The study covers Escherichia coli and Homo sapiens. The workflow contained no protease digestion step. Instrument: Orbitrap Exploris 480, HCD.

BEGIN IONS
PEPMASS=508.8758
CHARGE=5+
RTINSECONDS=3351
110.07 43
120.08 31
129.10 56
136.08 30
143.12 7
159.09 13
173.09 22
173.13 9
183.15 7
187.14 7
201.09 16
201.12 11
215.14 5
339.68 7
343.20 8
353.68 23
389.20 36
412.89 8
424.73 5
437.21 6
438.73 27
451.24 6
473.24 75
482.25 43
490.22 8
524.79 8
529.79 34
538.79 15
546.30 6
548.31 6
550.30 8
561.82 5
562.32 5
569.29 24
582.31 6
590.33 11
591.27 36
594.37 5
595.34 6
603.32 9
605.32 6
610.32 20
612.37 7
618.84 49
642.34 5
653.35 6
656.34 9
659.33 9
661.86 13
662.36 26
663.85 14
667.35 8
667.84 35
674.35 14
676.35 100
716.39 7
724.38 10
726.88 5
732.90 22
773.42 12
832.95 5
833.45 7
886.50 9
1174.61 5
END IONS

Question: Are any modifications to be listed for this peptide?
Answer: No modification to report.

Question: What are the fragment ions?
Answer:
y5 716.39
y8^2 561.82
y9^2 590.33
y10^2 618.84
y10^3 412.89
y11^2 676.35
y11^3 451.24
y12^2 732.90
y14^2 832.95
b5 569.29
b6^2 353.68
b7^2 389.20
b8^2 438.73
b9^2 482.25
b10^2 538.79
y10-17^2 610.32
y11-18^2 667.35
y11-17^2 667.84
y12-17^2 724.38
b9-18^2 473.24
b10-18^2 529.79
SL-28 internal 173.13
SL internal 201.12
immonium H 110.07
immonium F 120.08
immonium W 159.09
y8^2 isotope 562.32
y14^2 isotope 833.45

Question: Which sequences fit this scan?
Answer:
- RAFGHHAVSLLDGGLRHWLRQN: very strong, 99%

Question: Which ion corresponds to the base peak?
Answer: The ion y11^2 gives the peak at m/z 676.35; it corresponds to the last 11 residues (DGGLRHWLRQN), charge 2+.

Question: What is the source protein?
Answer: 3-mercaptopyruvate sulfurtransferase (MPST, P25325, Homo sapiens), residues 118 to 139.

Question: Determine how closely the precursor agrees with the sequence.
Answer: The theoretical m/z is 508.8757, which gives an error of +0.2 ppm.

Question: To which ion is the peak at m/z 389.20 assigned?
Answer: Peak m/z 389.20 -> b7^2: the first 7 residues (RAFGHHA), charge 2+.